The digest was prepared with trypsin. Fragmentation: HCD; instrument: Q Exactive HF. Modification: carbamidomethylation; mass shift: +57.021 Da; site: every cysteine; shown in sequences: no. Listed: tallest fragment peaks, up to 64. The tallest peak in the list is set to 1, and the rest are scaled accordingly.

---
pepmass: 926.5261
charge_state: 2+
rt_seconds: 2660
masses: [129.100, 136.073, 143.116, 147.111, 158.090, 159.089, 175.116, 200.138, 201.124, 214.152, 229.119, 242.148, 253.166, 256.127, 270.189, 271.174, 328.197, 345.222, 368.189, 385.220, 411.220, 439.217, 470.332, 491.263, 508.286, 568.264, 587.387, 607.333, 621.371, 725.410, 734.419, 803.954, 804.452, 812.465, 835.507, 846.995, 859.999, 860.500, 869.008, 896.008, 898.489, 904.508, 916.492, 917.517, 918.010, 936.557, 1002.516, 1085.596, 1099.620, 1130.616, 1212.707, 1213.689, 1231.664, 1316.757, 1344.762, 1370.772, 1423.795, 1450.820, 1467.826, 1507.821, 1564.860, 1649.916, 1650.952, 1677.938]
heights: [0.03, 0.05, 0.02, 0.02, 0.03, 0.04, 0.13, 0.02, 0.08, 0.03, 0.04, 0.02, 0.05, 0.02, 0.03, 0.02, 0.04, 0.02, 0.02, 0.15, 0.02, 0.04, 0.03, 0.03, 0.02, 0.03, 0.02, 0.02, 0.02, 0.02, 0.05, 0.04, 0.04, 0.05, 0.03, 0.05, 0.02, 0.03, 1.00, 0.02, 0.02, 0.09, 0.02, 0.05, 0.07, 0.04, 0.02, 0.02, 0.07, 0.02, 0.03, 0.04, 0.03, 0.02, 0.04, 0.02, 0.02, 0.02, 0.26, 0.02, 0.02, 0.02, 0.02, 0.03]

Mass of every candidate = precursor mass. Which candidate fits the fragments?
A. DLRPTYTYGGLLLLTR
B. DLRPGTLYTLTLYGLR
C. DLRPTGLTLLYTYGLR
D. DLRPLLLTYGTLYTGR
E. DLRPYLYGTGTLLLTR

Answer: B
Count of matched b and y ions: 9 for A, 22 for B, 16 for C, 9 for D and 9 for E.

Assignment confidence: confident, 99%
Fragment annotation:
  136.073 imm. Y
  158.090 y1-NH3
  175.116 y1
  201.124 a2
  229.119 b2
  271.174 y2-NH3
  328.197 y3-NH3
  345.222 y3
  368.189 b3-NH3
  385.220 b3
  491.263 y4-NH3
  508.286 y4
  607.333 b11-H2O++
  621.371 y5
  725.410 y13-H2O++
  734.419 y13++
  803.954 y14-NH3++
  804.452 y14-NH3++ 13C
  812.465 y14++
  835.507 y7
  859.999 y15-H2O++
  860.500 y15-NH3++
  869.008 y15++
  898.489 b8-H2O
  916.492 b8
  917.517 prec-H2O++
  918.010 prec-NH3++
  936.557 y8
  1099.620 y9
  1130.616 b10
  1212.707 y10
  1231.664 b11
  1316.757 a12
  1344.762 b12
  1370.772 y12
  1450.820 y13-NH3
  1467.826 y13
  1507.821 b13
  1564.860 b14
  1677.938 b15